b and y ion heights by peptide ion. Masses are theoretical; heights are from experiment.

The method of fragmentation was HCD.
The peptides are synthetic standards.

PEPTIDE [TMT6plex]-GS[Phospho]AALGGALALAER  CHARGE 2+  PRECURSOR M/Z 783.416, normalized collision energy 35
mz 175.119 intens 120 y1
mz 287.192 intens 60 b1
mz 304.162 intens 10 y2
mz 375.199 intens 20 y3
mz 454.190 intens 30 b2
mz 488.283 intens 20 y4
mz 525.227 intens 10 b3
mz 559.320 intens 10 y5
mz 596.264 intens 40 b4
mz 672.404 intens 10 y6
mz 709.348 intens 30 b5
mz 743.441 intens 999 y7
mz 800.462 intens 20 y8
mz 823.391 intens 10 b7
mz 857.484 intens 80 y9
mz 894.428 intens 30 b8
mz 970.568 intens 40 y10
mz 1041.605 intens 40 y11
mz 1078.550 intens 10 b10
mz 1112.642 intens 70 y12

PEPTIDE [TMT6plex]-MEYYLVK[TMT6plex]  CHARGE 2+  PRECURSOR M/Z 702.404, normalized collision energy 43
mz 361.211 intens 599 b1
mz 376.276 intens 979 y1
mz 475.344 intens 440 y2
mz 490.253 intens 999 b2
mz 588.428 intens 260 y3
mz 653.317 intens 649 b3
mz 751.492 intens 140 y4
mz 816.380 intens 599 b4
mz 914.555 intens 80 y5
mz 929.464 intens 280 b5
mz 1028.532 intens 80 b6
mz 1043.597 intens 50 y6

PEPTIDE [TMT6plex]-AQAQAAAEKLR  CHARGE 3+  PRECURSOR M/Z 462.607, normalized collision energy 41
mz 175.119 intens 539 y1
mz 288.203 intens 100 y2
mz 301.207 intens 250 b1
mz 308.692 intens 60 y5²⁺
mz 344.211 intens 50 y6²⁺
mz 416.298 intens 230 y3
mz 429.266 intens 999 b2
mz 500.303 intens 519 b3
mz 545.341 intens 200 y4
mz 616.378 intens 360 y5
mz 628.362 intens 360 b4
mz 687.415 intens 280 y6
mz 699.399 intens 70 b5
mz 758.452 intens 230 y7
mz 770.436 intens 30 b6

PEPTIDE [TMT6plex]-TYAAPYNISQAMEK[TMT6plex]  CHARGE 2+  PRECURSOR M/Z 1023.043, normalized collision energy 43
mz 331.218 intens 649 b1
mz 376.276 intens 430 y1
mz 494.281 intens 819 b2
mz 505.318 intens 200 y2
mz 565.318 intens 999 b3
mz 636.355 intens 769 b4
mz 707.396 intens 180 y4
mz 835.455 intens 60 y5
mz 896.472 intens 70 b6
mz 922.487 intens 170 y6
mz 1010.514 intens 120 b7
mz 1035.571 intens 30 y7
mz 1149.614 intens 30 y8
mz 1409.726 intens 30 y10

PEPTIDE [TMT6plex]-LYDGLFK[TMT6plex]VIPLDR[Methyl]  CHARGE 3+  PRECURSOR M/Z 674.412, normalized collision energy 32
mz 189.135 intens 999 y1
mz 304.162 intens 10 y2
mz 343.254 intens 200 b1
mz 506.318 intens 80 b2
mz 514.298 intens 240 y4
mz 542.358 intens 90 y7²⁺
mz 615.892 intens 90 y8²⁺
mz 621.345 intens 609 b3
mz 627.382 intens 120 y5
mz 648.392 intens 320 b7²⁺
mz 678.366 intens 60 b4
mz 697.926 intens 450 b8²⁺
mz 700.945 intens 929 y10²⁺
mz 726.451 intens 90 y6
mz 754.468 intens 639 b9²⁺
mz 758.458 intens 110 y11²⁺
mz 791.450 intens 50 b5
mz 839.990 intens 240 y12²⁺
mz 859.536 intens 40 b11²⁺
mz 917.050 intens 649 b12²⁺
mz 938.518 intens 30 b6
mz 1678.973 intens 20 y12

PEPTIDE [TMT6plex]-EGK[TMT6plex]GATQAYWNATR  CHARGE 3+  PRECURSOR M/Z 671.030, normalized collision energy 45
mz 175.119 intens 969 y1
mz 276.167 intens 170 y2
mz 347.204 intens 280 y3
mz 359.213 intens 330 b1
mz 387.250 intens 70 b3²⁺
mz 415.760 intens 140 b4²⁺
mz 416.234 intens 100 b2
mz 451.279 intens 230 b5²⁺
mz 461.247 intens 210 y4
mz 501.803 intens 350 b6²⁺
mz 565.832 intens 999 b7²⁺
mz 601.351 intens 739 b8²⁺
mz 647.326 intens 220 y5
mz 682.882 intens 180 b9²⁺
mz 810.389 intens 180 y6
mz 826.939 intens 30 y13²⁺
mz 830.514 intens 60 b4
mz 832.943 intens 30 b11²⁺
mz 881.426 intens 180 y7
mz 1002.598 intens 50 b6
mz 1009.485 intens 120 y8
mz 1110.533 intens 100 y9
mz 1130.657 intens 40 b7
mz 1201.694 intens 60 b8
mz 1238.591 intens 150 y11

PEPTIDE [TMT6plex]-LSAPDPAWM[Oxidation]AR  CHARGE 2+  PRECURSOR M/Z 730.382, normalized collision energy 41
mz 175.119 intens 366 y1
mz 246.156 intens 146 y2
mz 343.254 intens 463 b1
mz 430.286 intens 609 b2
mz 501.323 intens 512 b3
mz 598.376 intens 24 b4
mz 713.403 intens 999 b5
mz 747.361 intens 97 y6
mz 810.456 intens 24 b6
mz 881.493 intens 244 b7

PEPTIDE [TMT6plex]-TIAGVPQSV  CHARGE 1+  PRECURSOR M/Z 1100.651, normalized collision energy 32
mz 331.218 intens 130 b1
mz 333.177 intens 10 y3
mz 430.230 intens 180 y4
mz 444.302 intens 180 b2
mz 515.339 intens 220 b3
mz 529.298 intens 10 y5
mz 572.361 intens 939 b4
mz 671.429 intens 999 b5
mz 896.540 intens 40 b7
mz 983.572 intens 20 b8

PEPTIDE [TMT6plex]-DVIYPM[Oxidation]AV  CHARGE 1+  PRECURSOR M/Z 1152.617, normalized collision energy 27
mz 345.197 intens 50 b1
mz 433.212 intens 150 y4
mz 444.266 intens 170 b2
mz 557.350 intens 470 b3
mz 596.275 intens 70 y5
mz 720.413 intens 999 b4
mz 817.466 intens 30 b5
mz 964.501 intens 40 b6
mz 1035.538 intens 80 b7

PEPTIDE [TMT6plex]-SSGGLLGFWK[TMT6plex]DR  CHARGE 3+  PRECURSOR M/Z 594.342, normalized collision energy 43
mz 175.119 intens 999 y1
mz 290.146 intens 70 y2
mz 317.202 intens 160 b1
mz 324.206 intens 20 y3²⁺
mz 404.234 intens 90 b2
mz 417.245 intens 50 y4²⁺
mz 461.256 intens 90 b3
mz 490.779 intens 30 y5²⁺
mz 518.277 intens 599 b4
mz 519.290 intens 140 y6²⁺
mz 575.832 intens 50 y7²⁺
mz 631.361 intens 529 b5
mz 632.374 intens 150 y8²⁺
mz 647.404 intens 40 y3
mz 660.885 intens 20 y9²⁺
mz 689.396 intens 30 y10²⁺
mz 732.912 intens 70 y11²⁺
mz 744.445 intens 120 b6
mz 746.440 intens 20 b10²⁺
mz 801.467 intens 200 b7
mz 803.953 intens 130 b11²⁺
mz 833.483 intens 50 y4
mz 948.535 intens 70 b8
mz 980.552 intens 20 y5
mz 1037.573 intens 100 y6
mz 1134.615 intens 20 b9
mz 1150.657 intens 40 y7
mz 1377.784 intens 10 y10
mz 1464.816 intens 10 y11

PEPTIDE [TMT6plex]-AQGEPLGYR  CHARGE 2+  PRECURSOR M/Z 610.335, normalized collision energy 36
mz 175.119 intens 290 y1
mz 301.207 intens 220 b1
mz 338.182 intens 30 y2
mz 395.204 intens 50 y3
mz 429.266 intens 170 b2
mz 486.287 intens 160 b3
mz 508.288 intens 20 y4
mz 605.341 intens 689 y5
mz 615.330 intens 999 b4
mz 712.383 intens 110 b5
mz 734.383 intens 20 y6
mz 791.405 intens 130 y7
mz 825.467 intens 150 b6
mz 882.488 intens 230 b7
mz 919.463 intens 150 y8

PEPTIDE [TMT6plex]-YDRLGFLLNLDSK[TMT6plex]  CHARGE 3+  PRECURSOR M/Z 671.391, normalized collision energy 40
mz 332.684 intens 110 b3²⁺
mz 376.276 intens 250 y1
mz 393.234 intens 70 b1
mz 417.737 intens 60 b5²⁺
mz 463.308 intens 999 y2
mz 491.271 intens 170 b6²⁺
mz 508.260 intens 230 b2
mz 547.813 intens 270 b7²⁺
mz 578.335 intens 569 y3
mz 589.853 intens 10 y8²⁺
mz 604.355 intens 190 b8²⁺
mz 661.377 intens 390 b9²⁺
mz 664.362 intens 40 b3
mz 691.419 intens 280 y4
mz 717.919 intens 60 b10²⁺
mz 752.956 intens 120 y11²⁺
mz 775.432 intens 390 b11²⁺
mz 777.446 intens 20 b4
mz 805.462 intens 360 y5
mz 810.470 intens 40 y12²⁺
mz 818.948 intens 30 b12²⁺
mz 834.467 intens 40 b5
mz 918.546 intens 170 y6
mz 981.536 intens 110 b6
mz 1031.630 intens 40 y7
mz 1094.620 intens 130 b7
mz 1178.698 intens 20 y8
mz 1207.704 intens 50 b8
mz 1235.720 intens 30 y9
mz 1321.747 intens 110 b9
mz 1348.804 intens 50 y10
mz 1549.858 intens 70 b11

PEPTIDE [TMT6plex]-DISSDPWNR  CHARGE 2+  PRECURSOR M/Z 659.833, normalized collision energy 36
mz 175.119 intens 160 y1
mz 289.162 intens 10 y2
mz 345.197 intens 160 b1
mz 458.281 intens 60 b2
mz 545.313 intens 50 b3
mz 572.294 intens 999 y4
mz 632.345 intens 50 b4
mz 747.372 intens 779 b5
mz 844.425 intens 20 b6
mz 861.385 intens 20 y7
mz 974.469 intens 40 y8
mz 1030.504 intens 20 b7
mz 1144.547 intens 30 b8